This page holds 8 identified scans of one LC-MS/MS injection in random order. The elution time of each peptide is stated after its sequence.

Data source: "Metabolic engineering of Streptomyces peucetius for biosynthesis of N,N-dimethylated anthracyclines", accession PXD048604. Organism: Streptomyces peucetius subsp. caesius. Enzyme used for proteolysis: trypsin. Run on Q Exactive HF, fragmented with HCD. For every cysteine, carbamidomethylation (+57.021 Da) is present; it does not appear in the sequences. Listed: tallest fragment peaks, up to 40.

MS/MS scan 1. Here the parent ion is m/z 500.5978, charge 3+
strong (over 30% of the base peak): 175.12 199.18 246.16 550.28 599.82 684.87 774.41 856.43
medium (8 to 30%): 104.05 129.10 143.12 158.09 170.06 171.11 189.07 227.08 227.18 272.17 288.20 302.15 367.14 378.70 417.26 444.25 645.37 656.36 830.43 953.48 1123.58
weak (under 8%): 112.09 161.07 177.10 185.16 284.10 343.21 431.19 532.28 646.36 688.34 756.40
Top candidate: MGIVSRPAGGGAAEAR
Assignment confidence: 0.99
Assigned peaks: [(104.05, "Imm-M"), (112.09, "Imm-R-NH3"), (143.12, "internal-GI-CO"), (158.09, "y1-NH3"), (161.07, "a2"), (171.11, "internal-GI"), (175.12, "y1"), (189.07, "b2"), (246.16, "y2"), (302.15, "b3"), (343.21, "internal-VSR"), (550.28, "y12++"), (599.82, "y13++"), (656.36, "y14++"), (684.87, "y15++"), (688.34, "y8"), (856.43, "y10")]
RT: 25.1 min

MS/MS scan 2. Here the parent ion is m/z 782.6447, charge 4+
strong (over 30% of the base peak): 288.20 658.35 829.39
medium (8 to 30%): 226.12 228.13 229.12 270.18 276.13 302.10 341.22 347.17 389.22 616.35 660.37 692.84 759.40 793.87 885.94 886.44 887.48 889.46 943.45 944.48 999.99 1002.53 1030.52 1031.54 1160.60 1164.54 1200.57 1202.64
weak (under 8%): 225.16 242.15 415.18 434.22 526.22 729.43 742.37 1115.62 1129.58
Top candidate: LGVAFQLADDVLDIASDSHESGKTPGTDLR
Assignment confidence: 0.99
Assigned peaks: [(228.13, "internal-GVA"), (229.12, "internal-LD"), (242.15, "internal-QL"), (270.18, "b3"), (276.13, "internal-FQ"), (288.20, "y2"), (302.10, "internal-ADD"), (341.22, "b4"), (347.17, "internal-AFQ"), (389.22, "internal-FQL"), (415.18, "internal-LADD"), (616.35, "b6"), (658.35, "y6"), (692.84, "y13++"), (729.43, "b7"), (742.37, "y7-NH3"), (759.40, "y7"), (793.87, "y15++"), (829.39, "y16++"), (885.94, "y17++"), (886.44, "y17++ isotope"), (887.48, "y8"), (943.45, "y18++"), (999.99, "y19++"), (1030.52, "b10"), (1031.54, "y10"), (1129.58, "b11"), (1160.60, "y11"), (1164.54, "y22++")]
RT: 66.0 min

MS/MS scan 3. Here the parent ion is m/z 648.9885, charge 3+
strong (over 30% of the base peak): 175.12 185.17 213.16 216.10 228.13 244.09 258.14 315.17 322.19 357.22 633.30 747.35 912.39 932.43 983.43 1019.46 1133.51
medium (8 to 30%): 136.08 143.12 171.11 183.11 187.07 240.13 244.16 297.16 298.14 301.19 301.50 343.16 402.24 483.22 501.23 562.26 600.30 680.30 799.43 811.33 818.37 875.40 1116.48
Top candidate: GGEVSAVVLNSGGANACTGPK
Assignment confidence: 0.99
Assigned peaks: [(143.12, "internal-AV-CO"), (171.11, "internal-AV"), (185.17, "internal-VL-CO"), (187.07, "internal-GE"), (213.16, "internal-VL"), (216.10, "a3"), (228.13, "internal-LN"), (240.13, "internal-VSA-H2O"), (244.09, "b3"), (244.16, "y2"), (258.14, "internal-VSA"), (301.19, "y3"), (343.16, "b4"), (357.22, "internal-VSAV"), (402.24, "y4"), (483.22, "b6-H2O"), (501.23, "b6"), (562.26, "y5"), (600.30, "b7"), (633.30, "y6"), (747.35, "y7"), (818.37, "y8"), (875.40, "y9"), (932.43, "y10"), (1019.46, "y11"), (1116.48, "y12-NH3"), (1133.51, "y12")]
Probably co-isolated: TNVATMGADDFR (2+, m/z 649.30): y1 175.12, b3 315.17, y2 322.19, y6 680.30, y8 912.39, y9 983.43
RT: 35.3 min

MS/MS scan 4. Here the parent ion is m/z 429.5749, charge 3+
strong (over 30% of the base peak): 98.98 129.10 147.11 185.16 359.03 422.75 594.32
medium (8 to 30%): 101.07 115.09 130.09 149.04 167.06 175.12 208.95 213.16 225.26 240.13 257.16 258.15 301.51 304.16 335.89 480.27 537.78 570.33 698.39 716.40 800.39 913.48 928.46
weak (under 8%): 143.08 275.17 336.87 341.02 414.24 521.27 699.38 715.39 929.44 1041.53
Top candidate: VLDDKRDAVQK
Assignment confidence: 0.99
Assigned peaks: [(101.07, "Imm-Q"), (129.10, "y1-H2O"), (130.09, "y1-NH3"), (147.11, "y1"), (185.16, "a2"), (213.16, "b2"), (257.16, "y2-H2O"), (258.15, "y2-NH3"), (275.17, "y2"), (414.24, "y7-NH3++"), (422.75, "y7++"), (480.27, "y8++"), (537.78, "y9++"), (594.32, "y10++"), (698.39, "y6-H2O"), (699.38, "y6-NH3"), (716.40, "y6"), (913.48, "b8")]
RT: 17.0 min

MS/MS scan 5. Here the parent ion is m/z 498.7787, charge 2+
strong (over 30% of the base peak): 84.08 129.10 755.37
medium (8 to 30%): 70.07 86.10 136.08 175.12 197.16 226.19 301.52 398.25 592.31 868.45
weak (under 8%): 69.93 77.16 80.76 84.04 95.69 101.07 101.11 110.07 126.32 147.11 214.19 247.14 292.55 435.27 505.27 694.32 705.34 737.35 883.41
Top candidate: KIYSTATGR
Assignment confidence: 0.99
Assigned peaks: [(84.08, "Imm-K-NH3"), (86.10, "Imm-L/I"), (101.11, "a1"), (136.08, "Imm-Y"), (175.12, "y1"), (214.19, "a2"), (505.27, "y5"), (592.31, "y6"), (737.35, "y7-H2O"), (755.37, "y7"), (868.45, "y8")]
RT: 17.6 min

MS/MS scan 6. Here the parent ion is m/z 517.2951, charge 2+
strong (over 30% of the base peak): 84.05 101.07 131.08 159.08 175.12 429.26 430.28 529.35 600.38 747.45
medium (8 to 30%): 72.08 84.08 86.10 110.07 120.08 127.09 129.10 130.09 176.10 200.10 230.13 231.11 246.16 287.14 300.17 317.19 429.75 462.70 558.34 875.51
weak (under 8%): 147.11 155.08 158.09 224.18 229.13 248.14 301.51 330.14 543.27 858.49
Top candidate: SAQFAVIAAR
Assignment confidence: 0.99
Assigned peaks: [(72.08, "Imm-V"), (84.05, "Imm-Q-NH3"), (86.10, "Imm-L/I"), (101.07, "Imm-Q"), (120.08, "Imm-F"), (131.08, "a2"), (158.09, "y1-NH3"), (159.08, "b2"), (175.12, "y1"), (200.10, "internal-AQ"), (229.13, "y2-NH3"), (246.16, "y2"), (287.14, "b3"), (300.17, "y3-NH3"), (317.19, "y3"), (430.28, "y4"), (529.35, "y5"), (600.38, "y6"), (747.45, "y7"), (858.49, "y8-NH3"), (875.51, "y8")]
RT: 38.0 min

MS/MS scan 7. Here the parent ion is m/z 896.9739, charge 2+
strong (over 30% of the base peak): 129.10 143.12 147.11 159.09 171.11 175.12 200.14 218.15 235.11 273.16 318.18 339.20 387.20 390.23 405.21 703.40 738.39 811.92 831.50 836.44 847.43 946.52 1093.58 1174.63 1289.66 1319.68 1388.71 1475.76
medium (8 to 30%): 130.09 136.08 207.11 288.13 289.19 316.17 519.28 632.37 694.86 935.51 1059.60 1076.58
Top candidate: VAFSVDDIDKALETAAK
Assignment confidence: 0.99
Assigned peaks: [(129.10, "y1-H2O"), (130.09, "y1-NH3"), (143.12, "a2"), (147.11, "y1"), (171.11, "b2"), (200.14, "y2-H2O"), (207.11, "internal-FS-CO"), (218.15, "y2"), (235.11, "internal-FS"), (289.19, "y3"), (318.18, "b3"), (387.20, "b4-H2O"), (390.23, "y4"), (405.21, "b4"), (519.28, "y5"), (632.37, "y6"), (694.86, "y13++"), (703.40, "y7"), (738.39, "y14++"), (811.92, "y15++"), (831.50, "y8"), (946.52, "y9"), (1059.60, "y10"), (1174.63, "y11"), (1289.66, "y12"), (1475.76, "y14")]
Probably co-isolated: WSSNPEGTVWTFNLR (2+, m/z 897.44): y1 175.12, y6 836.44, y7 935.51, y9 1093.58, y11 1319.68
RT: 59.5 min

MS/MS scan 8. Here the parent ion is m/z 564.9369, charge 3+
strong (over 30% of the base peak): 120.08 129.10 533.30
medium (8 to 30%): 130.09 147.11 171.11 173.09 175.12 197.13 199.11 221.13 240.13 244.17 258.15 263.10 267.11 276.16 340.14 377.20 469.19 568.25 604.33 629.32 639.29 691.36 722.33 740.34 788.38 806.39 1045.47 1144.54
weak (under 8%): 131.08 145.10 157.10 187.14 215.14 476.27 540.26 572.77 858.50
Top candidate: AMHEVATFDSAGVTEK
Assignment confidence: 0.99
Assigned peaks: [(120.08, "Imm-F"), (129.10, "y1-H2O"), (130.09, "y1-NH3"), (145.10, "internal-AT-CO"), (147.11, "y1"), (157.10, "internal-GV"), (171.11, "internal-VA"), (173.09, "internal-AT"), (258.15, "y2-H2O"), (263.10, "internal-FD"), (267.11, "internal-HE"), (276.16, "y2"), (340.14, "b3"), (377.20, "y3"), (469.19, "b4"), (476.27, "y4"), (533.30, "y5"), (568.25, "b5"), (604.33, "y6"), (639.29, "b6"), (691.36, "y7"), (722.33, "b7-H2O"), (740.34, "b7"), (788.38, "y8-H2O"), (806.39, "y8")]
RT: 32.4 min